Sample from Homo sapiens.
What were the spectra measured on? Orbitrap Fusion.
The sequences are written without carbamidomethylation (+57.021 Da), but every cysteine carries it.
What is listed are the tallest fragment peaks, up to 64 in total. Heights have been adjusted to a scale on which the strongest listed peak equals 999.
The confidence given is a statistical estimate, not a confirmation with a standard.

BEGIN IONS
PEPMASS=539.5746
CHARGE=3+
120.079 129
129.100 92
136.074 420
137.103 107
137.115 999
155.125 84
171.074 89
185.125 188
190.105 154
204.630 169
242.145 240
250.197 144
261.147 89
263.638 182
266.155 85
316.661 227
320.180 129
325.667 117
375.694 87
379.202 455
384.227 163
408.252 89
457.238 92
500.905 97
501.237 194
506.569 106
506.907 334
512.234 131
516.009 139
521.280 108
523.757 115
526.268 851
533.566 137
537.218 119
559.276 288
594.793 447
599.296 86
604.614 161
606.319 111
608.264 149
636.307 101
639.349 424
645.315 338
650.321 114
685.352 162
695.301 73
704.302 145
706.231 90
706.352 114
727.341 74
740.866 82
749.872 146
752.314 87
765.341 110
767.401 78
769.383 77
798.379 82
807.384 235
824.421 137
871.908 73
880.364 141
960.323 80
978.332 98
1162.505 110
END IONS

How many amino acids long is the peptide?
It has 14 residues.

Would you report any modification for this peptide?
Yes, it carries a heavy SILAC label on R2, phosphorylation on S4 and a heavy SILAC label on R14.

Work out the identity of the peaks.
| m/z | ion |
|---|---|
| 120.079 | imm. F |
| 185.125 | y1 |
| 190.105 | y3(2+) |
| 242.145 | y2 |
| 263.638 | y4(2+) |
| 320.180 | y5(2+) |
| 375.694 | y6-NH3(2+) |
| 379.202 | y3 |
| 506.907 | precursor-H3PO4(3+) |
| 526.268 | y4 |
| 533.566 | precursor-H2O(3+) |
| 537.218 | b5-H3PO4 |
| 608.264 | b6-H3PO4 |
| 639.349 | y5 |
| 706.231 | b6 |
| 752.314 | b8-H3PO4 |
| 767.401 | y6 |
| 824.421 | y7 |
| 880.364 | b9-H3PO4 |
| 960.323 | b9-H2O |
| 978.332 | b9 |

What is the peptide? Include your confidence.
ER[Label:13C(6)15N(4)]GS[Phospho]DASGQLFHGR[Label:13C(6)15N(4)]
Match probability: 85%
Other candidates: ER[Label:13C(6)15N(4)]GSDAS[Phospho]GQLFHGR[Label:13C(6)15N(4)], 10%
Positional isomers that this scan does not fully resolve.